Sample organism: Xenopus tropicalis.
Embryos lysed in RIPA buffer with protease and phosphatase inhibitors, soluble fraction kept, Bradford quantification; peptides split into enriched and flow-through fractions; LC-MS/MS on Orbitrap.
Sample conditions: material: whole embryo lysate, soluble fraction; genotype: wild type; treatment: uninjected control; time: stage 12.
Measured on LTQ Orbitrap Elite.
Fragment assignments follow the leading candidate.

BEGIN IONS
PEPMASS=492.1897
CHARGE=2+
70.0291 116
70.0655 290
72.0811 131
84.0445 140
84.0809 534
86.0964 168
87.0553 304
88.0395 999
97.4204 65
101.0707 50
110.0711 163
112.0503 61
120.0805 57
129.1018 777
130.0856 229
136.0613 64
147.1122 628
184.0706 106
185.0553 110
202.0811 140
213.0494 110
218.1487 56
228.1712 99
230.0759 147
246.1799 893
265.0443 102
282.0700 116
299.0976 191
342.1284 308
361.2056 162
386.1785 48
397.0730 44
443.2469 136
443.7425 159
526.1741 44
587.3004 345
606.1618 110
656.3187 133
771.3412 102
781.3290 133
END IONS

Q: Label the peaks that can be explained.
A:
- immonium D, 88.04
- y2, 246.18
- y1-H2O, 129.10
- y1, 147.11
- immonium K-NH3, 84.08
- y5, 587.30
- PED internal, 342.13
- a1, 87.06
- immonium P, 70.07
- y1-NH3, 130.09
- b3-H3PO4, 299.10
- y3, 361.21
- b2, 230.08
- a2, 202.08
- immonium E-H2O, 84.04
- y6-H3PO4, 656.32
- immonium V, 72.08
- b2-NH3, 213.05
- y7-H3PO4, 771.34
- y2-H2O, 228.17
- y7-H3PO4 2+, 386.18
- b3, 397.07

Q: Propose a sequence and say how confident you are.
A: NDS[+79.9663]PEDVK
Assignment confidence: 0.99
Not ruled out: none

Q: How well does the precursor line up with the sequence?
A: The m/z should be 492.1895 in theory, so the error is +0.4 ppm.